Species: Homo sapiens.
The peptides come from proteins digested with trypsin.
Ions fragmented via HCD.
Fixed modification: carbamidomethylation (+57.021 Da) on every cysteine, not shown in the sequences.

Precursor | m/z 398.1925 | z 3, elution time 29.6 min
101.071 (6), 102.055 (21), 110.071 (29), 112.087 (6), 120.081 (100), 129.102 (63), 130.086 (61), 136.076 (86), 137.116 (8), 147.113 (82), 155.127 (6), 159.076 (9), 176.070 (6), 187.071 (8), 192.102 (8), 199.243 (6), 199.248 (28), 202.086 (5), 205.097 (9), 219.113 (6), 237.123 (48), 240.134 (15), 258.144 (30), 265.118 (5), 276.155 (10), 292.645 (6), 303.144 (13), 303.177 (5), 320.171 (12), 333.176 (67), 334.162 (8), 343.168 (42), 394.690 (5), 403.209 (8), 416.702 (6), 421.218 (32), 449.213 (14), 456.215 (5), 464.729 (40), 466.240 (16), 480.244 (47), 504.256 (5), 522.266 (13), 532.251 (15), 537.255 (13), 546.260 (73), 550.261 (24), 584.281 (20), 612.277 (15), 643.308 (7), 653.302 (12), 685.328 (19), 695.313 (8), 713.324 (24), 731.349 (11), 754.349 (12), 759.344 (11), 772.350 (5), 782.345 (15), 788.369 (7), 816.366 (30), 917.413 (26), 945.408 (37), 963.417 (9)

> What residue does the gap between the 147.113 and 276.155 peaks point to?
The distance between the peaks is 129.042, which fits the residue mass of glutamate (E), 129.043.

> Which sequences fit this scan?
TYREYFGEK
Confidence: 0.99

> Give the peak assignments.
120.08,immonium F
136.08,immonium Y
147.11,y1
546.26,y8++
333.18,y3
129.10,y1-H2O
130.09,y1-NH3
237.12,a2
480.24,y4
464.73,y7++
421.22,b3
258.14,y2-H2O
917.41,b7
550.26,b4
713.32,b5
102.06,immonium E
685.33,a5
532.25,b4-H2O
612.28,internal YREY
449.21,internal YRE
522.27,a4
537.26,y8-H2O++
320.17,internal YR
276.16,y2
205.10,internal FG
159.08,internal GE-CO
695.31,b5-H2O
403.21,b3-H2O
187.07,internal GE
643.31,y5
112.09,immonium R-NH3
265.12,b2
772.35,y6
456.22,y7-NH3++

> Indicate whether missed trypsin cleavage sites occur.
1 left uncut: after R3.

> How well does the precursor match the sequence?
The theoretical m/z is 398.1926, which gives an error of -0.3 ppm.

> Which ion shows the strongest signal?
m/z 120.081 corresponds to immonium F, i.e. the immonium ion of phenylalanine.